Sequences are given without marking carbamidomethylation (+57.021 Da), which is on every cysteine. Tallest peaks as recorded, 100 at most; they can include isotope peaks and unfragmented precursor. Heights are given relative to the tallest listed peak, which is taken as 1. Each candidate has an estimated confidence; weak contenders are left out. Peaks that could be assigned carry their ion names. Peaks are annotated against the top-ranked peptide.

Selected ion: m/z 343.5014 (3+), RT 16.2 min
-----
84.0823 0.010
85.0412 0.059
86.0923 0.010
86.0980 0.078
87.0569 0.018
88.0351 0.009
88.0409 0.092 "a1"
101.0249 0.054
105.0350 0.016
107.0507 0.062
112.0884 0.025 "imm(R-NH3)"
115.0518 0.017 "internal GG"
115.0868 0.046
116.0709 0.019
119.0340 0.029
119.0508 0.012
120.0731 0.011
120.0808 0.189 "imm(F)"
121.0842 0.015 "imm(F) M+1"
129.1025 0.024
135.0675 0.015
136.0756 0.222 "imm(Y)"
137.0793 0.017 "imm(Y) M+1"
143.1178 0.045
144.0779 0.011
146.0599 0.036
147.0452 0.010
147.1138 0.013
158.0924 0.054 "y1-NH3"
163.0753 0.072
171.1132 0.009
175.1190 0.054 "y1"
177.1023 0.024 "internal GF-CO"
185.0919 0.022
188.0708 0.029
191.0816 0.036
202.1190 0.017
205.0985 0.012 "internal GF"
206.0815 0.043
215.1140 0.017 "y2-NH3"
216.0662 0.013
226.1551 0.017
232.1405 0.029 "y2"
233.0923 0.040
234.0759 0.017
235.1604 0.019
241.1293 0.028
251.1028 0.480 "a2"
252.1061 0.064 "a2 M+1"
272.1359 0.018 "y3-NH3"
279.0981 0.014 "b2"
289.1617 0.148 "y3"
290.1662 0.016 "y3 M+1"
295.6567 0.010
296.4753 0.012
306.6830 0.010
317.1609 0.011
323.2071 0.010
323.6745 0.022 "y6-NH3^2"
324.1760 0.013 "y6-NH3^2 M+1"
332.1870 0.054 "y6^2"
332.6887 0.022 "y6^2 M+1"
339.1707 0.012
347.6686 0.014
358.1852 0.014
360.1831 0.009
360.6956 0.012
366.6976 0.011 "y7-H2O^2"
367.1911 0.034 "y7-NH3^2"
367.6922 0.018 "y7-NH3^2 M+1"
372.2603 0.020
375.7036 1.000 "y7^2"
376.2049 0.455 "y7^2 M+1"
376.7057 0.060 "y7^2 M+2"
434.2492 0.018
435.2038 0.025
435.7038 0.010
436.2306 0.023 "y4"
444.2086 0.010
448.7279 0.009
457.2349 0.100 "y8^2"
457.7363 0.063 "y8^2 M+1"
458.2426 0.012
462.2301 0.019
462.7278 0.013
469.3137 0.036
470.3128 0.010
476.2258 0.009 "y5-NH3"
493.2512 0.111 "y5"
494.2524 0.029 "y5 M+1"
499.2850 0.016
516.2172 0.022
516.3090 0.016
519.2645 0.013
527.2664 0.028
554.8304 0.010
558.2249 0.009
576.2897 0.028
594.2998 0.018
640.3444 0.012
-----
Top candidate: DYSR[Methyl]GFGGR, 0.99
Theoretical neutral mass: 1027.4835 Da | Mass error: -1.1 ppm | Share of listed intensity explained: 71% | Cleavages seen: 8 of 8 | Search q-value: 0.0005 | Protein match: Hematopoietic lineage cell-specific protein (HCLS1, P14317) | Observed mass: 1027.482 Da

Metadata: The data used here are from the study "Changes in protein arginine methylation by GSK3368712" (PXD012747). The sample under study is from Homo sapiens. Protein digestion was performed with trypsin. Precursor fragmentation: HCD.